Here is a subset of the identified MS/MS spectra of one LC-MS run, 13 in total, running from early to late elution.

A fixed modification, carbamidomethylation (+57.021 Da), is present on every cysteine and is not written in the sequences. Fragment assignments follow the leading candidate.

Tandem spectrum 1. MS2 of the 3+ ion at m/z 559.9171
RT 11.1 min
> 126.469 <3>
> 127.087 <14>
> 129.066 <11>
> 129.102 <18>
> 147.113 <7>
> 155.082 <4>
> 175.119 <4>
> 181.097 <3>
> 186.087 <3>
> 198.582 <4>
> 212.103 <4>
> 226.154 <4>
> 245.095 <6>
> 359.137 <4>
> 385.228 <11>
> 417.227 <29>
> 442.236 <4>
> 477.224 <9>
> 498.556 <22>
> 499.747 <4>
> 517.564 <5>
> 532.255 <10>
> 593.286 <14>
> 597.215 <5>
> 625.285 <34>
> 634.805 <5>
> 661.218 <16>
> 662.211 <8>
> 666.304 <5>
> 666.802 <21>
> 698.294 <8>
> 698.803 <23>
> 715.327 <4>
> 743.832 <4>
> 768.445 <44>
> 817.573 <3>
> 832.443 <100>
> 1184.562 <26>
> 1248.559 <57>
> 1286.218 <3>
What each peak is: 175.119 -> y1; 832.443 -> y7; 1248.559 -> y11; 698.294 -> y12++; 129.066 -> b2; 186.087 -> b3; 768.445 -> y7-CH4SO; 1184.562 -> y11-CH4SO; 666.304 -> y12-CH4SO++; 212.103 -> int GGP; 359.137 -> int GGPM(ox)
First choice: AGGPM(ox)GEDDVRAPM(ox)SR, fairly confident, 90%
Matched intensity: 47%
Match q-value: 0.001
Order not shown by the fragments: A1-G2, G6-D9, V10-S15

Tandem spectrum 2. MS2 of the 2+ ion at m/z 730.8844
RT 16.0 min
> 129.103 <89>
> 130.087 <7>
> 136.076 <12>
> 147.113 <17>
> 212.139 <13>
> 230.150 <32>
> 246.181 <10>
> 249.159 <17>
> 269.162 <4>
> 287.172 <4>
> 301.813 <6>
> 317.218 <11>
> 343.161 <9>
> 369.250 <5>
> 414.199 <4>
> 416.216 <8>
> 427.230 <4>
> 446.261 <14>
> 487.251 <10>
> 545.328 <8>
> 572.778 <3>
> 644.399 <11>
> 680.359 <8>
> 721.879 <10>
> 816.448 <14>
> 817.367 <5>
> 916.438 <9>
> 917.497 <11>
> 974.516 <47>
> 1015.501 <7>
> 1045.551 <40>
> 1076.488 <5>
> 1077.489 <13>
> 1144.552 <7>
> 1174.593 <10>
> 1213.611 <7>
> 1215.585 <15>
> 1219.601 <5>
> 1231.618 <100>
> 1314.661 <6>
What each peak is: 147.113 -> y1; 246.181 -> y2; 317.218 -> y3; 446.261 -> y4; 545.328 -> y5; 644.399 -> y6; 816.448 -> y8; 917.497 -> y9; 974.516 -> y10; 1045.551 -> y11; 1174.593 -> y12; 1231.618 -> y13; 680.359 -> y14++; 230.150 -> b2; 287.172 -> b3; 416.216 -> b4; 487.251 -> b5; 817.367 -> b9; 916.438 -> b10; 1015.501 -> b11; 1144.552 -> b12; 572.778 -> b12++; 1215.585 -> b13; 1314.661 -> b14; 129.103 -> y1-H2O; 130.087 -> y1-NH3; 1213.611 -> y13-H2O; 212.139 -> b2-H2O; 269.162 -> b3-H2O; 343.161 -> b8-NH3++; 721.879 -> precursor-H2O++
First choice: TKGEAGTGDVVEAVK, confident, 99%
Matched intensity: 88%
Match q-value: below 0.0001
Order not shown by the fragments: G8-D9

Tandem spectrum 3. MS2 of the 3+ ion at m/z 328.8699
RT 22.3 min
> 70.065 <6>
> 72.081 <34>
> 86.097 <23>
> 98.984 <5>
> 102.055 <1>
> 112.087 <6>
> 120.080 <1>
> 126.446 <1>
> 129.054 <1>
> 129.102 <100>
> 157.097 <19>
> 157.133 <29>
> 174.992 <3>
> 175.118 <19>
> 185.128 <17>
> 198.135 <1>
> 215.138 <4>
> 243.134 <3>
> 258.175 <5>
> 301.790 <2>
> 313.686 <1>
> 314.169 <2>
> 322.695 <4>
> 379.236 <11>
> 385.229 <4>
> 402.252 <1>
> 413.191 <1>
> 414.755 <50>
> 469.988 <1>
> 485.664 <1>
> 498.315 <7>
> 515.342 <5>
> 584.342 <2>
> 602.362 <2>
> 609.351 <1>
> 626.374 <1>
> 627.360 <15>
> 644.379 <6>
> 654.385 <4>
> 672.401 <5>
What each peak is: 175.118 -> y1; 402.252 -> y3; 515.342 -> y4; 258.175 -> y4++; 644.379 -> y5; 322.695 -> y5++; 379.236 -> y6++; 414.755 -> y7++; 157.097 -> b2; 654.385 -> b7; 385.229 -> y3-NH3; 498.315 -> y4-NH3; 626.374 -> y5-H2O; 627.360 -> y5-NH3; 313.686 -> y5-H2O++; 129.102 -> a2; 157.133 -> int AL-CO; 185.128 -> int AL; 215.138 -> int LE-CO; 243.134 -> int LE; 314.169 -> int ALE; 72.081 -> V immonium; 86.097 -> L/I immonium; 102.055 -> E immonium; 112.087 -> R-NH3 immonium
First choice: GVALELARR, confident, 99%
Matched intensity: 92%
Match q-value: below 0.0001
Order not shown by the fragments: G1-V2

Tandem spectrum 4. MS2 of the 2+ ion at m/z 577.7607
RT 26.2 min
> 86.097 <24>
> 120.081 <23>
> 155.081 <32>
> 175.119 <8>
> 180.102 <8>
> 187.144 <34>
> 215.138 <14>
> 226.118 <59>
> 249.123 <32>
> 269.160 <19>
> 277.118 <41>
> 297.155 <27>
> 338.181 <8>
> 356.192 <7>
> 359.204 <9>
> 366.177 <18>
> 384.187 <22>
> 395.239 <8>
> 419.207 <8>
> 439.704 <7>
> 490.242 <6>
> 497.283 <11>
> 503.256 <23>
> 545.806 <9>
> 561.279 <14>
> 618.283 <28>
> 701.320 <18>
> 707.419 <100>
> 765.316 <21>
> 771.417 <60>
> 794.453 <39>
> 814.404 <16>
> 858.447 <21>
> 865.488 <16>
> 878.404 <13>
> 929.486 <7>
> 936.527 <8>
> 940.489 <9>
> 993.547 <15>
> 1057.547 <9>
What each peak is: 175.119 -> y1; 359.204 -> y3; 503.256 -> y5; 618.283 -> y6; 765.316 -> y7; 878.404 -> y8; 439.704 -> y8++; 277.118 -> b2; 701.320 -> y7-CH4SO; 814.404 -> y8-CH4SO; 249.123 -> a2; 86.097 -> L/I immonium; 120.081 -> F immonium
First choice: FEIM(ox)DGSPSR, confident, 99%
Matched intensity: 31%
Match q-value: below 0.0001
Order not shown by the fragments: F1-E2, G6-S7, P8-S9

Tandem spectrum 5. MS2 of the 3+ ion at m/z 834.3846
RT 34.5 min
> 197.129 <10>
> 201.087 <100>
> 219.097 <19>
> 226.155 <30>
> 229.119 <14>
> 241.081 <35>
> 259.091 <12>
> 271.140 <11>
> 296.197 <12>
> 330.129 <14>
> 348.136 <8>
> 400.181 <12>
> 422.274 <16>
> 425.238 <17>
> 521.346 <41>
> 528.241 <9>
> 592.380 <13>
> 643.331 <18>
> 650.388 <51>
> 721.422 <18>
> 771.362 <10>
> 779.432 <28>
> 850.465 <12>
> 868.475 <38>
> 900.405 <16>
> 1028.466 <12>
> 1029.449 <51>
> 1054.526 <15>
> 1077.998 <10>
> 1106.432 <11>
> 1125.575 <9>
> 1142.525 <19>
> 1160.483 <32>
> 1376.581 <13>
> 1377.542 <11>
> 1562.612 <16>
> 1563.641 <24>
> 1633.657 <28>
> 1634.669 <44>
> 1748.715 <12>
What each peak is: 219.097 -> y2; 348.136 -> y3; 643.331 -> y6; 868.475 -> y8; 1054.526 -> y10; 1125.575 -> y11; 271.140 -> b3; 400.181 -> b4; 528.241 -> b6; 771.362 -> b8; 900.405 -> b9; 1029.449 -> b10; 1160.483 -> b11; 1376.581 -> b13; 1562.612 -> b15; 1633.657 -> b16; 201.087 -> y2-H2O; 330.129 -> y3-H2O; 850.465 -> y8-H2O; 197.129 -> int PV; 226.155 -> int PK; 229.119 -> int VE; 241.081 -> int EE-H2O; 259.091 -> int EE; 296.197 -> int PVV; 422.274 -> int PKPV; 425.238 -> int PVVE; 521.346 -> int PKPVV; 650.388 -> int PKPVVE; 1634.669 -> b16 M+1
First choice: AAQEGAKDEEMTDADAPKPVVEEA, confident, 99%
Matched intensity: 82%
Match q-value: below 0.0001
Order not shown by the fragments: A1-Q3, G5-A6, K7-D8, T12-D13, P17-K18, P19-V21, E23-A24

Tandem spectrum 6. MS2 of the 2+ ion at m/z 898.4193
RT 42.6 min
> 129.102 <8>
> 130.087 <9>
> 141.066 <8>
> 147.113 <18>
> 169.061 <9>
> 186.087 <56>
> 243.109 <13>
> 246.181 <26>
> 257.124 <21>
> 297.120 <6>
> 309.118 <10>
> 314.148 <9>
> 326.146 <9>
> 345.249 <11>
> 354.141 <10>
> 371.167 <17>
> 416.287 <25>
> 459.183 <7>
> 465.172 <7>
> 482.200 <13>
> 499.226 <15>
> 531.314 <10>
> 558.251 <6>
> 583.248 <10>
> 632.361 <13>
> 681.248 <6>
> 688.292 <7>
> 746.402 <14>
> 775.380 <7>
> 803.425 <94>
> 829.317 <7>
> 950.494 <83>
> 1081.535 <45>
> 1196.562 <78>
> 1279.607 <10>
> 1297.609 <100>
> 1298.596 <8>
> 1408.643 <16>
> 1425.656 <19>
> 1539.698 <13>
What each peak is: 147.113 -> y1; 246.181 -> y2; 345.249 -> y3; 416.287 -> y4; 531.314 -> y5; 632.361 -> y6; 746.402 -> y7; 803.425 -> y8; 950.494 -> y9; 1081.535 -> y10; 1196.562 -> y11; 1297.609 -> y12; 1425.656 -> y13; 1539.698 -> y14; 186.087 -> b2; 257.124 -> b3; 371.167 -> b4; 499.226 -> b5; 129.102 -> y1-H2O; 130.087 -> y1-NH3; 1279.607 -> y12-H2O; 1408.643 -> y13-NH3; 169.061 -> b2-NH3; 354.141 -> b4-NH3; 482.200 -> b5-NH3; 583.248 -> b6-NH3; 829.317 -> b8-NH3; 243.109 -> int NQ; 314.148 -> int ANQ; 459.183 -> int NQTD
First choice: ANANQTDMFGNTDAVVK, confident, 99%
Matched intensity: 91%
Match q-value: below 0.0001
Order not shown by the fragments: A1-N2

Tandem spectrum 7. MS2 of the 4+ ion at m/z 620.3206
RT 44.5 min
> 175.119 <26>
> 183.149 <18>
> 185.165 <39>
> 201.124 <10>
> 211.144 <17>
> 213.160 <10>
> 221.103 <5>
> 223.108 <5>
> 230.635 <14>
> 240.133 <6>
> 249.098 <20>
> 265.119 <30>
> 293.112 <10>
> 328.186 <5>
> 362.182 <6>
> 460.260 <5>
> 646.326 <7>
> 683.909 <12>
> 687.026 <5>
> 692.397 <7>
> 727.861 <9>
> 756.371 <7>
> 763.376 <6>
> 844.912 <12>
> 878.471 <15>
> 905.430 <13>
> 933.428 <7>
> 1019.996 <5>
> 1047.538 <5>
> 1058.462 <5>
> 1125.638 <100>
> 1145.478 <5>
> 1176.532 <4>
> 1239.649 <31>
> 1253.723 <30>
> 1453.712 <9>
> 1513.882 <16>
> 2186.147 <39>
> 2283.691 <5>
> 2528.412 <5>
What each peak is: 175.119 -> y1; 460.260 -> y3; 230.635 -> y3++; 1125.638 -> y10; 1253.723 -> y11; 683.909 -> y12++; 1513.882 -> y13; 2186.147 -> y19; 293.112 -> b2; 265.119 -> a2; 183.149 -> int PI-CO; 211.144 -> int PI
First choice: YEKGENDEFLKPIIIGGDERR, fairly confident, 90%
Matched intensity: 54%
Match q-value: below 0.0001
Order not shown by the fragments: Y1-E2, K3-E8, P12-D18, E19-R20

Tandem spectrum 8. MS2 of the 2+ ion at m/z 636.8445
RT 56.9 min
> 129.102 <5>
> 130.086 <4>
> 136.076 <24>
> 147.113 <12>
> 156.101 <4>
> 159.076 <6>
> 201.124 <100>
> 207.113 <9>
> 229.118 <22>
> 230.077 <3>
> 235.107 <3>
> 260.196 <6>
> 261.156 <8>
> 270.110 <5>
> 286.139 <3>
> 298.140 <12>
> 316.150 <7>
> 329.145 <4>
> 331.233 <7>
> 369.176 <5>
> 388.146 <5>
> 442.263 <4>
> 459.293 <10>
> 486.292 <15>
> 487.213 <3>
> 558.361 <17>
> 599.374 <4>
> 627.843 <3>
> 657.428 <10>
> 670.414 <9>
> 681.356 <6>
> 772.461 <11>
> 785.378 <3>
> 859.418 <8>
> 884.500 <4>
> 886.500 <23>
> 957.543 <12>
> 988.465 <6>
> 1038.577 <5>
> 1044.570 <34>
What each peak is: 147.113 -> y1; 260.196 -> y2; 486.292 -> y4; 599.374 -> y5; 670.414 -> y6; 884.500 -> y8; 1038.577 -> y10; 235.107 -> b2; 129.102 -> y1-H2O; 130.086 -> y1-NH3; 207.113 -> a2; 627.843 -> precursor-H2O++; 270.110 -> int GPD; 286.139 -> int DVA; 369.176 -> int GPDV; 136.076 -> Y immonium
First choice: AYGPDVAIPEIK, confident, 99%
Matched intensity: 27%
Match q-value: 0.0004
Order not shown by the fragments: A1-Y2, G3-P4, D5-V6, P9-E10

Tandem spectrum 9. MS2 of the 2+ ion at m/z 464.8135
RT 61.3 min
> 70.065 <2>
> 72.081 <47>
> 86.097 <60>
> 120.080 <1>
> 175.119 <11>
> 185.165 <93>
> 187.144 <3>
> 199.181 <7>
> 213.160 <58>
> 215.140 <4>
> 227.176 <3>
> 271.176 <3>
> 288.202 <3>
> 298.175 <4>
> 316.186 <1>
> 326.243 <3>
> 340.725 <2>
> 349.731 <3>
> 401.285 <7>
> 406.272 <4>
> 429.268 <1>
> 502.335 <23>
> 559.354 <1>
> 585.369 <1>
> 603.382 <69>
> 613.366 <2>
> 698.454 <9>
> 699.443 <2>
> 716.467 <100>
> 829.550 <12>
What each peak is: 175.119 -> y1; 288.202 -> y2; 401.285 -> y3; 502.335 -> y4; 603.382 -> y5; 716.467 -> y6; 829.550 -> y7; 213.160 -> b2; 326.243 -> b3; 271.176 -> y2-NH3; 585.369 -> y5-H2O; 698.454 -> y6-H2O; 699.443 -> y6-NH3; 349.731 -> y6-H2O++; 406.272 -> y7-H2O++; 185.165 -> a2; 187.144 -> int LT-CO; 199.181 -> int LL-CO; 215.140 -> int LT; 227.176 -> int LL; 298.175 -> int LTT-H2O; 316.186 -> int LTT; 429.268 -> int LLTT; 72.081 -> V immonium; 86.097 -> L/I immonium
First choice: VLLTTLLR, confident, 99%
Matched intensity: 98%
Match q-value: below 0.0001
Order not shown by the fragments: none

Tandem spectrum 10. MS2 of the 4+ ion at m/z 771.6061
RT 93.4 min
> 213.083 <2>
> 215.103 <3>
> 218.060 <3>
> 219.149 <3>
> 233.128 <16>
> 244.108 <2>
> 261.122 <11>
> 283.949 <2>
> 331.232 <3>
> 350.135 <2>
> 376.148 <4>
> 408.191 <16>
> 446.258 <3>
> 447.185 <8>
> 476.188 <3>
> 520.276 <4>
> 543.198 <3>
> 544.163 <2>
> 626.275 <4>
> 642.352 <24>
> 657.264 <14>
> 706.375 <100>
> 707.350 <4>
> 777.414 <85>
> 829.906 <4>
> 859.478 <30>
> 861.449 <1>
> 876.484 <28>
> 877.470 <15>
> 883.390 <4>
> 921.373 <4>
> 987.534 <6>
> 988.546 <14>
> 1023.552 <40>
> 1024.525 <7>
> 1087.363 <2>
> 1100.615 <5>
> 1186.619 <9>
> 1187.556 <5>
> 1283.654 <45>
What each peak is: 331.232 -> y3; 446.258 -> y4; 706.375 -> y6; 777.414 -> y7; 876.484 -> y8; 1023.552 -> y9; 1186.619 -> y10; 1283.654 -> y11; 218.060 -> b2; 829.906 -> y14-H2O++; 543.198 -> b6-H2O; 657.264 -> b7-NH3; 233.128 -> int YP-CO; 244.108 -> int GW; 261.122 -> int YP; 350.135 -> int YDA; 376.148 -> int PYD; 408.191 -> int PYF; 447.185 -> int APYD
First choice: GCNTGALGMGWGSGTTEYPYFVAPYDALK, fairly confident, 90%
Matched intensity: 74%
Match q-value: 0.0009
Order not shown by the fragments: G1-C2, N3-Y18, P24-Y25, A27-K29

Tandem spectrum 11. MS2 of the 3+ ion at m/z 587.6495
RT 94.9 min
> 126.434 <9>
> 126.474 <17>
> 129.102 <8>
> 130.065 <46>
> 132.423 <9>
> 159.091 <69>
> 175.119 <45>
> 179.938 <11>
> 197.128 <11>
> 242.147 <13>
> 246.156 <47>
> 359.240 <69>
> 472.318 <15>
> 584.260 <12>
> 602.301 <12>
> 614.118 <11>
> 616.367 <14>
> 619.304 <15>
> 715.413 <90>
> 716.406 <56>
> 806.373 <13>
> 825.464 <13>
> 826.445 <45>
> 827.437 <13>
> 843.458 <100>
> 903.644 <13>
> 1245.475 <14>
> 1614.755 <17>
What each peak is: 175.119 -> y1; 246.156 -> y2; 359.240 -> y3; 472.318 -> y4; 715.413 -> y6; 843.458 -> y7; 619.304 -> b5; 825.464 -> y7-H2O; 826.445 -> y7-NH3; 159.091 -> W immonium
First choice: QFLTEWLQENILAR, confident, 99%
Matched intensity: 63%
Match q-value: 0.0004
Order not shown by the fragments: Q1-E5, W6-L7, E9-N10

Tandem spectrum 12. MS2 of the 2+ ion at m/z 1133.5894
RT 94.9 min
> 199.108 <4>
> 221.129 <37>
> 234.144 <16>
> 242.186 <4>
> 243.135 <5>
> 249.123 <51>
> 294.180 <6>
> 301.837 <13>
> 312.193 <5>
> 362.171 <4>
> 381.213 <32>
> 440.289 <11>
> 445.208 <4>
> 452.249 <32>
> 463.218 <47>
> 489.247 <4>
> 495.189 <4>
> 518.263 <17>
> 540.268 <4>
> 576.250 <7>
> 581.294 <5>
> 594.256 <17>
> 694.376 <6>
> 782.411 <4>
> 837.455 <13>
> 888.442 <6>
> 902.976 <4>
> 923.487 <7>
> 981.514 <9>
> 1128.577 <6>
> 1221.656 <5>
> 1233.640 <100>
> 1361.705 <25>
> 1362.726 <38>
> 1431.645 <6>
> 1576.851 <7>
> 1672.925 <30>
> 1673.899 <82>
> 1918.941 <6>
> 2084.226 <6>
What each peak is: 234.144 -> y2; 381.213 -> y3; 452.249 -> y4; 581.294 -> y5; 694.376 -> y6; 1233.640 -> y11; 1672.925 -> y15; 249.123 -> b2; 463.218 -> b4; 594.256 -> b5; 445.208 -> b4-H2O; 576.250 -> b5-H2O; 221.129 -> a2; 199.108 -> int PT; 242.186 -> int IK; 243.135 -> int LE; 294.180 -> int PTI-H2O; 312.193 -> int PTI; 362.171 -> int FVD; 440.289 -> int PTIK; 540.268 -> int PVDEV
First choice: TFVDMPTIKPVDEVLEAFSK, confident, 99%
Matched intensity: 62%
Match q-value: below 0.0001
Order not shown by the fragments: T1-F2, V3-D4, P6-K9, P10-V14, S19-K20

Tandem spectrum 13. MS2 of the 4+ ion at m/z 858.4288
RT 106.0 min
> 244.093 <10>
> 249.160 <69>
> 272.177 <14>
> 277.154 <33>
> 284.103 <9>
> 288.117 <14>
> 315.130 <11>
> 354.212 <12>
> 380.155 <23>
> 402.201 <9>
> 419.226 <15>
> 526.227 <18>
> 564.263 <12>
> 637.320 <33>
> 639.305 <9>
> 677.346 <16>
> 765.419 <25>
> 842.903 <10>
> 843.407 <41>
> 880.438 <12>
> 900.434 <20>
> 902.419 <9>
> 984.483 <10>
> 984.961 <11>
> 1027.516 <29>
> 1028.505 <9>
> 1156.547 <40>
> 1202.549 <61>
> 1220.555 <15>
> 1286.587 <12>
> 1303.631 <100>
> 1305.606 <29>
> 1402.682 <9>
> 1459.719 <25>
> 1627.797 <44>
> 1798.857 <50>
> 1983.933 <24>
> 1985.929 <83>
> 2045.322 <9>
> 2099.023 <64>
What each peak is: 419.226 -> y4; 637.320 -> y6; 765.419 -> y7; 880.438 -> y8; 1027.516 -> y9; 1156.547 -> y10; 1303.631 -> y11; 1402.682 -> y12; 1459.719 -> y13; 1627.797 -> y15; 842.903 -> y16++; 1798.857 -> y17; 277.154 -> b2; 564.263 -> b5; 677.346 -> b6; 1220.555 -> b11; 402.201 -> y4-NH3; 1286.587 -> y11-NH3; 984.483 -> y18-NH3++; 902.419 -> b8-H2O; 1202.549 -> b11-H2O; 249.160 -> a2; 244.093 -> int NE; 288.117 -> int TDA; 315.130 -> int NEA
First choice: LYTDAINEAQTILWNGPAGVFEFDKFANGTK, fairly confident, 90%
Matched intensity: 64%
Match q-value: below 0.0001
Order not shown by the fragments: L1-Y2, T3-A5, N7-T11, I12-W14, P17-A18, F26-A27, N28-K31

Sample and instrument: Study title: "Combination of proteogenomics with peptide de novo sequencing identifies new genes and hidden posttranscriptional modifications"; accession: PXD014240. This one is from Sordaria macrospora. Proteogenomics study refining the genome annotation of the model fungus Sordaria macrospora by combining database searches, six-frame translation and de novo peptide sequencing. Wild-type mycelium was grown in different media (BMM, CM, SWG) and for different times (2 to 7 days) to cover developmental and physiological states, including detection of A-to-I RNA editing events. Sample conditions: strain: R19027 (wild type); genotype: wild type; genome: PRJNA391581; material: mycelium; time: 7 days; medium: BMM liquid medium; method: trypsin digestion, pH 8. The enzyme used for digestion was trypsin.